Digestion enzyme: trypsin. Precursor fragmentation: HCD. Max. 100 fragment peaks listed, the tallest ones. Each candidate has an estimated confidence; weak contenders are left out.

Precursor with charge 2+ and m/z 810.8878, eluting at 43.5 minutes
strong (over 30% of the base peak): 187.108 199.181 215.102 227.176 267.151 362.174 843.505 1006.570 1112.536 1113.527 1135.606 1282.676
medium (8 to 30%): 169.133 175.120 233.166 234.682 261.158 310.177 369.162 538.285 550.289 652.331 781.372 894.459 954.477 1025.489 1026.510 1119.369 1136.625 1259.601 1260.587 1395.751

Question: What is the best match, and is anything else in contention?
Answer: DVFFSMLENDIYK
Conf.: 99%

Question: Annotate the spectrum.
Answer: a2 = 187.108; b2 = 215.102; y2 = 310.177; b3 = 362.174; y4 = 538.285; y5 = 652.331; y6 = 781.372; y7 = 894.459; y8 = 1025.489; y9 = 1112.536; y10 = 1259.601
Probably mixed in: LLIFEYTNNLIIR (2+), giving y1 = 175.120; b2 = 227.176; y7 = 843.505; y8 = 1006.570; y9 = 1135.606; y10 = 1282.676